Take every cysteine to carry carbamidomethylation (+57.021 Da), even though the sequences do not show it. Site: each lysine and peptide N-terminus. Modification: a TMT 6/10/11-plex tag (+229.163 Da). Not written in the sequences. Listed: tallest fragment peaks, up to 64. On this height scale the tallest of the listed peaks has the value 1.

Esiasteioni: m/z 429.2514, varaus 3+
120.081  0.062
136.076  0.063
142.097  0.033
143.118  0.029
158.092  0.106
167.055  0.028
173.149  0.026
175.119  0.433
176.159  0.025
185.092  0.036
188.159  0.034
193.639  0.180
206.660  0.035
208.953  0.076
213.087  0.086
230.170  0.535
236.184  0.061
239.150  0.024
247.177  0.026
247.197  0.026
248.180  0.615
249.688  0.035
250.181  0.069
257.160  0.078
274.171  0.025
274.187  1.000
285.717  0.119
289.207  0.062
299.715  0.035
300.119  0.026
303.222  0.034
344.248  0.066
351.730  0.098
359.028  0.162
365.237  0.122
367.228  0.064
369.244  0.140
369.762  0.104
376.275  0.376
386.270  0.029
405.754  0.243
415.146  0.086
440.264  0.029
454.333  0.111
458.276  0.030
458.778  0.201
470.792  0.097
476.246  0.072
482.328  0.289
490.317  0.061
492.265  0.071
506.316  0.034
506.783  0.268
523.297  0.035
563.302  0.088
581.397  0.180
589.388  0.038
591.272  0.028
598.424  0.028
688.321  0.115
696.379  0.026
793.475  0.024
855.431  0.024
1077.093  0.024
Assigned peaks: 158.092 y_1-NH3 | 175.119 y_1 | 185.092 internal PD-CO | 193.639 b_1^2+ | 213.087 internal PD | 230.170 cleaved tag | 250.181 b_2^2+ | 257.160 y_2-NH3 | 274.187 y_2 | 299.715 b_3^2+ | 300.119 internal PDS | 386.270 b_1 | 405.754 b_5^2+ | 415.146 internal PDSD | 440.264 b_6-H2O^2+ | 476.246 y_4 | 482.328 b_2-NH3 | 506.783 b_7^2+ | 581.397 b_3-NH3 | 591.272 y_5 | 598.424 b_3 | 688.321 y_6 | 793.475 b_5-NH3
Match: RLVPDSDVR
Match probability: 99%
Modified residues: only the fixed ones; Elemental formula: C52[13C]4H97N16[15N]O17; Calculated monoisotopic mass: 1284.7353 Da; Intensity explained: 54%; Bonds covered: 7 of 8; Taxon: Homo sapiens; Precursor neutral mass: 1284.732 Da

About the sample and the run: The biological source of the sample is Homo sapiens. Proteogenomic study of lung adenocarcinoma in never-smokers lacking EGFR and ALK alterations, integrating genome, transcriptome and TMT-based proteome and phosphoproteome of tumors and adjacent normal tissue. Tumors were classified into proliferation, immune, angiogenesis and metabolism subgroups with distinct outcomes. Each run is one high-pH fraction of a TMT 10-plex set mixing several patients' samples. Cryo-pulverized tissue lysed in 8 M urea, reduced, alkylated, LysC/trypsin digested, TMT 10-plex labelled, high-pH reversed-phase fractionated (24 fractions), nanoLC C18 50 cm, 180 min gradient, Q Exactive DDA HCD. Experimental condition: material: lung tissue; clinical group: never-smoker lung adenocarcinoma without EGFR or ALK alteration; extract: tryptic peptides, high-pH reversed-phase fraction, global proteome; fraction: 12. Peptides were generated by digestion with trypsin. Instrument and fragmentation method: Q Exactive, HCD.